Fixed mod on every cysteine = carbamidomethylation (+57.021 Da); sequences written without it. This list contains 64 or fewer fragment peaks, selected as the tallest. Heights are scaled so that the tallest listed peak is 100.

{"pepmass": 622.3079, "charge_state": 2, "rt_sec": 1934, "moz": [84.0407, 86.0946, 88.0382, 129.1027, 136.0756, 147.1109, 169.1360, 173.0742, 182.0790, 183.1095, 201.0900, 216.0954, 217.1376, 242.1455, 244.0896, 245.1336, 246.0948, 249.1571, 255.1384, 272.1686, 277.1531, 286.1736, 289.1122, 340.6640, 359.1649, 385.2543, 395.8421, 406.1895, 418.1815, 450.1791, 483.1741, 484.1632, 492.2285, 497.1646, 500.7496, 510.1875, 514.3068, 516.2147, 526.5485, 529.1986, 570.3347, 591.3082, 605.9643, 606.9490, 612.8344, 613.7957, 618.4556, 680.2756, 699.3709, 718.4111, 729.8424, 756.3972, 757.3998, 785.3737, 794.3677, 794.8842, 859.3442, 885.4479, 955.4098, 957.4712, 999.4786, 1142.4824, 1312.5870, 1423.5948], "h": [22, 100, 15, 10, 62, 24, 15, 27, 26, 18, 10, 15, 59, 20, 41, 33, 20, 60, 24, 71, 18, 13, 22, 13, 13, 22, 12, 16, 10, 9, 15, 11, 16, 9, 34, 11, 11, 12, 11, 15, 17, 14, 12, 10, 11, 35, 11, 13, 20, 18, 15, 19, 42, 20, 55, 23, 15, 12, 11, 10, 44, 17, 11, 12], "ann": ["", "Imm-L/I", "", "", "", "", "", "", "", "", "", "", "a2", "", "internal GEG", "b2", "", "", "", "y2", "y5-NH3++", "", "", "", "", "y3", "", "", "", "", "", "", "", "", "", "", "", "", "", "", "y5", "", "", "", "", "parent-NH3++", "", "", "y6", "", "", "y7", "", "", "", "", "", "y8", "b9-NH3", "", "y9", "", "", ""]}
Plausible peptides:
  LMNEGEGQLPR	0.99
Modified residues: none | Elemental formula: C51H86N16O18S | Error: -1.1 ppm | Share of listed intensity explained: 35% | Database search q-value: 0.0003 | Protein match: DUF1421 domain-containing protein (L484_020546, W9S8S3) | Location: 576-586 | Observed mass: 1242.601 Da

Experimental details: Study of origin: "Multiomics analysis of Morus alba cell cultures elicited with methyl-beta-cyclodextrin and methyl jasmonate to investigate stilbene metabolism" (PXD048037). This sample is of Morus alba origin. Experimental condition: material: suspension culture cells; extract: total protein, phenol extraction, tryptic digest. Protease used: trypsin. Fragment spectra were generated by CID and measured on 6550 iFunnel Q-TOF LC/MS.